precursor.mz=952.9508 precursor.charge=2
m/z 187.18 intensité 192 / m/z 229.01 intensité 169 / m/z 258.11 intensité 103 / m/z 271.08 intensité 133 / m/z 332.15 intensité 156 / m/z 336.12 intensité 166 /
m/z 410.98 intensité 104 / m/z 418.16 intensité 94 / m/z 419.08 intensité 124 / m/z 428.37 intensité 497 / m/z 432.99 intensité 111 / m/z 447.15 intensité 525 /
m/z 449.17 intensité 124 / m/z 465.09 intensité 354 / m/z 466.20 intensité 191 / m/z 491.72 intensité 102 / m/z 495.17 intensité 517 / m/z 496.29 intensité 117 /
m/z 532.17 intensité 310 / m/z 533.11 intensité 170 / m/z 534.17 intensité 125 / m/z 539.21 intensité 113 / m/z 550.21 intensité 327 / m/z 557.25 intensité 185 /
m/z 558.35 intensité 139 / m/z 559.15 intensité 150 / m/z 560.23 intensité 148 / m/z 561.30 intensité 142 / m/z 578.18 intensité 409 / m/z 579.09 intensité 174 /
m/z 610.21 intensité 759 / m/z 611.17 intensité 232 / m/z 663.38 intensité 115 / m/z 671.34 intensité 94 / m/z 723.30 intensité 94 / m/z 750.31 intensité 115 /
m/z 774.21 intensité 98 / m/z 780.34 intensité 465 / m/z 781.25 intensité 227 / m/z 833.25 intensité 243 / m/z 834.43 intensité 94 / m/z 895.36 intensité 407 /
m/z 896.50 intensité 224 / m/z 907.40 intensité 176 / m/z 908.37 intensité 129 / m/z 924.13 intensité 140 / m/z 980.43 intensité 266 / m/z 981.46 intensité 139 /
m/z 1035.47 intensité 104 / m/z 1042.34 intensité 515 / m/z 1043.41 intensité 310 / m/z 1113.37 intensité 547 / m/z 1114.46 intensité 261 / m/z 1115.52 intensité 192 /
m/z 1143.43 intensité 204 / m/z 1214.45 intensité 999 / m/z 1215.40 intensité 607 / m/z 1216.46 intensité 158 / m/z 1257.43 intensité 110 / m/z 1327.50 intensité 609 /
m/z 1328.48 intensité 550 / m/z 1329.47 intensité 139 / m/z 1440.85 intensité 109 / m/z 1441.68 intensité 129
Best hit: EGYDIITAFDGLDGYQK
ID confidence: 99%
Modifications: none
Molecular formula: C86H125N19O30
Monoisotopic mass: 1903.8840 Da
Precursor mass error: +1.6 ppm
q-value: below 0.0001
Measured neutral mass: 1903.887 Da
Residues the ladder does not order: E1-D4, G14-K17
Identified fragments:
m/z 187.18 intensité 192 [unknown] / m/z 229.01 intensité 169 [unknown] / m/z 258.11 intensité 103 [y2-NH3] / m/z 271.08 intensité 133 [unknown] / m/z 332.15 intensité 156 [b3-H2O] / m/z 336.12 intensité 166 [unknown] /
m/z 410.98 intensité 104 [unknown] / m/z 418.16 intensité 94 [unknown] / m/z 419.08 intensité 124 [unknown] / m/z 428.37 intensité 497 [unknown] / m/z 432.99 intensité 111 [unknown] / m/z 447.15 intensité 525 [b4-H2O] /
m/z 449.17 intensité 124 [unknown] / m/z 465.09 intensité 354 [b4] / m/z 466.20 intensité 191 [unknown] / m/z 491.72 intensité 102 [unknown] / m/z 495.17 intensité 517 [y4] / m/z 496.29 intensité 117 [y4 13C] /
m/z 532.17 intensité 310 [unknown] / m/z 533.11 intensité 170 [unknown] / m/z 534.17 intensité 125 [unknown] / m/z 539.21 intensité 113 [unknown] / m/z 550.21 intensité 327 [a5] / m/z 557.25 intensité 185 [y10(2+)] /
m/z 558.35 intensité 139 [unknown] / m/z 559.15 intensité 150 [unknown] / m/z 560.23 intensité 148 [unknown] / m/z 561.30 intensité 142 [unknown] / m/z 578.18 intensité 409 [b5] / m/z 579.09 intensité 174 [b5 13C] /
m/z 610.21 intensité 759 [y5] / m/z 611.17 intensité 232 [y5 13C] / m/z 663.38 intensité 115 [unknown] / m/z 671.34 intensité 94 [unknown] / m/z 723.30 intensité 94 [y6] / m/z 750.31 intensité 115 [unknown] /
m/z 774.21 intensité 98 [b7-H2O] / m/z 780.34 intensité 465 [y7] / m/z 781.25 intensité 227 [y7 13C] / m/z 833.25 intensité 243 [unknown] / m/z 834.43 intensité 94 [unknown] / m/z 895.36 intensité 407 [y8] /
m/z 896.50 intensité 224 [y8 13C] / m/z 907.40 intensité 176 [unknown] / m/z 908.37 intensité 129 [unknown] / m/z 924.13 intensité 140 [unknown] / m/z 980.43 intensité 266 [unknown] / m/z 981.46 intensité 139 [unknown] /
m/z 1035.47 intensité 104 [unknown] / m/z 1042.34 intensité 515 [y9] / m/z 1043.41 intensité 310 [y9 13C] / m/z 1113.37 intensité 547 [y10] / m/z 1114.46 intensité 261 [y10 13C] / m/z 1115.52 intensité 192 [unknown] /
m/z 1143.43 intensité 204 [unknown] / m/z 1214.45 intensité 999 [y11] / m/z 1215.40 intensité 607 [y11 13C] / m/z 1216.46 intensité 158 [unknown] / m/z 1257.43 intensité 110 [unknown] / m/z 1327.50 intensité 609 [y12] /
m/z 1328.48 intensité 550 [y12 13C] / m/z 1329.47 intensité 139 [unknown] / m/z 1440.85 intensité 109 [unknown] / m/z 1441.68 intensité 129 [unknown]

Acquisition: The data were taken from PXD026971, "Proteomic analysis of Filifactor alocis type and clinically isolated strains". Taxonomy: Filifactor alocis. The sample: material: cells; medium: fastidious anaerobe agar; time: 3 days; extract: tryptic digest (PreOmics iST). Cleavage enzyme: trypsin. The measurements used Orbitrap Fusion as the mass spectrometer and HCD for fragmentation. Fragment m/z values are accurate only to about 0.5.